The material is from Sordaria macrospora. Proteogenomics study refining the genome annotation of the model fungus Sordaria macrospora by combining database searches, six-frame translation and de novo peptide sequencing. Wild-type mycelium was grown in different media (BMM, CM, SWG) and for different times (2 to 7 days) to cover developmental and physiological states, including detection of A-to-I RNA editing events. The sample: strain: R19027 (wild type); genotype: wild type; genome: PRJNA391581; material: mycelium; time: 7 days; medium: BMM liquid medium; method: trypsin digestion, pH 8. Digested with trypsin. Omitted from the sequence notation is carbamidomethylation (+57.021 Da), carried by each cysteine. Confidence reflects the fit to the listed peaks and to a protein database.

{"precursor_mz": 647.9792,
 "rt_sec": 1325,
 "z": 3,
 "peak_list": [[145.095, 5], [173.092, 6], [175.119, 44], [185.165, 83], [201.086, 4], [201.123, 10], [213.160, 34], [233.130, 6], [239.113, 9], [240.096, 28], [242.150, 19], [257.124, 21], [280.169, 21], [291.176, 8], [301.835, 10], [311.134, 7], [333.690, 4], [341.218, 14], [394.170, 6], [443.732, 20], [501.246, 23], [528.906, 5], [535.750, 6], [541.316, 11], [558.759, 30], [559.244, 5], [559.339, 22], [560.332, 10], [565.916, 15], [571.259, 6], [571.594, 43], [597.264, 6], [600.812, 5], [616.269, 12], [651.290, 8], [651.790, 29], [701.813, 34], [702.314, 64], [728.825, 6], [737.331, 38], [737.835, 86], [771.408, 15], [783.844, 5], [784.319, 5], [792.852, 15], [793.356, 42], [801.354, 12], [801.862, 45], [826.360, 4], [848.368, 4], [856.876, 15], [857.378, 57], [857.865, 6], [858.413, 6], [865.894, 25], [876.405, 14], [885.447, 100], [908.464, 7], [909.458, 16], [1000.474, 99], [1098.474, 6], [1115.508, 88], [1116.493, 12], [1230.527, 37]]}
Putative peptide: VLQQATADN(deam)DNPDIRDR [probable, 85%]; VLQQATADNDN(deam)PDIRDR [unlikely, 10%]
Formula: C78H128N26O32 | Error: -1.6 ppm | Intensity explained: 50% | Protein's organism: Sordaria macrospora
Peak annotations (top candidate): 173.092 -> int AT, 175.119 -> y1, 185.165 -> a2, 213.160 -> b2, 242.150 -> int LQ, 257.124 -> int QQ, 280.169 -> y4^2, 341.218 -> b3, 541.316 -> y4-18, 651.290 -> y11^2, 701.813 -> y12^2, 728.825 -> y13-17^2, 737.331 -> y13^2, 771.408 -> y6, 792.852 -> y14-17^2, 801.354 -> y14^2, 856.876 -> y15-17^2, 885.447 -> y7, 1000.474 -> y8, 1098.474 -> y9-17, 1115.508 -> y9, 1230.527 -> y10